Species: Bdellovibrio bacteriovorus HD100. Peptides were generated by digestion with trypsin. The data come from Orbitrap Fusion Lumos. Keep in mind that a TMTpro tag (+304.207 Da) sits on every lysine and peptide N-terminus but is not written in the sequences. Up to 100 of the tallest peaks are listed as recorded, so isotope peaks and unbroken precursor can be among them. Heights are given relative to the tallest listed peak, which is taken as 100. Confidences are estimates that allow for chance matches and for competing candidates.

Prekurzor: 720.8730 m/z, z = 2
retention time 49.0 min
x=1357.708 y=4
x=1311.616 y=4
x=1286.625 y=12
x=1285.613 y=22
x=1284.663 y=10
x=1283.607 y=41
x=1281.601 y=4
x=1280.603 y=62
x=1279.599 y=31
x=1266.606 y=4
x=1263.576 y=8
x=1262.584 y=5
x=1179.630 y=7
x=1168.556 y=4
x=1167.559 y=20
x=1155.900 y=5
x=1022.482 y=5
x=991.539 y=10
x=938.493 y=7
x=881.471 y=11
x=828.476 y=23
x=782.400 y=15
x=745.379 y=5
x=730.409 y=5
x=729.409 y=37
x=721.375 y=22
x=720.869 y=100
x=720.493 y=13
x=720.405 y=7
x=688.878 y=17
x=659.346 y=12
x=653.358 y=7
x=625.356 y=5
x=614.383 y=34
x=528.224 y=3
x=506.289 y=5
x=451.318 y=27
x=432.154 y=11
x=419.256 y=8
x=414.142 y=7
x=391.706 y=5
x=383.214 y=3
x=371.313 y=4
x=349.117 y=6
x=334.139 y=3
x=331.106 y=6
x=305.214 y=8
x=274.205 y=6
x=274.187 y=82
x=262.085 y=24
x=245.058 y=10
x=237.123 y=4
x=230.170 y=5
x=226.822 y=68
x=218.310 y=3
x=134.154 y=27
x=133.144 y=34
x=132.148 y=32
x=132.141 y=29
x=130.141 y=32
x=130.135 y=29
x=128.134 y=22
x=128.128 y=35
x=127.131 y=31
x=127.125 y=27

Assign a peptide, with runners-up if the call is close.
1. NSFEVGNDVR - 0.99

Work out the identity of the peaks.
127.13 reporter; 127.13 reporter; 128.13 reporter; 128.13 reporter; 130.14 reporter; 130.14 reporter; 132.14 reporter; 132.15 reporter; 133.14 reporter; 134.15 reporter; 274.19 y2; 305.21 tag ion; 419.26 b1; 506.29 b2; 625.36 a3; 653.36 b3; 659.35 y6; 720.87 precursor++; 721.38 precursor++ iso1; 782.40 b4; 881.47 b5; 938.49 b6; 1022.48 y9; 1167.56 b8; 1168.56 b8 iso1

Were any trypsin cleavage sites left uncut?
It has none.

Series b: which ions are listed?
b1, b2, b3, b4, b5, b6 and b8.

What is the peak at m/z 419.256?
m/z 419.256, ion b1, the first residue (N), charge 1+.